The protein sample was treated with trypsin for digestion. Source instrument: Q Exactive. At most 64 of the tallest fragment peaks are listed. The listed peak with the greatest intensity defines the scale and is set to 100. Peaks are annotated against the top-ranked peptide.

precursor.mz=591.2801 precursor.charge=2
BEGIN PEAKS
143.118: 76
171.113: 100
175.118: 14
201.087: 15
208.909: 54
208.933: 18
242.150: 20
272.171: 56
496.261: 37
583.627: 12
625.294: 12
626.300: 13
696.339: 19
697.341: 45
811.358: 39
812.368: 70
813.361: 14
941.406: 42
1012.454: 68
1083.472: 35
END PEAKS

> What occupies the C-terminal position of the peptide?
Residue: arginine (R).

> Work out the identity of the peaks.
175.118: y1; 272.171: y2; 496.261: y4; 696.339: y6; 811.358: y7; 171.113: b2; 242.150: b3; 143.118: a2; 201.087: internal AE

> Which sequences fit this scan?
VAAEDAESHPR (high, 99%)

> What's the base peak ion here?
The m/z 171.113 peak is b2, meaning the first 2 residues (VA), charge 1+.

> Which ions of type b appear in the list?
b2 and b3.

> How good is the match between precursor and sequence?
The calculated value is m/z 591.2809, and the resulting error is -1.4 ppm.

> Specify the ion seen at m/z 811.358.
The ion observed at m/z 811.358 is y7. It represents the last 7 residues (DAESHPR), charge 1+.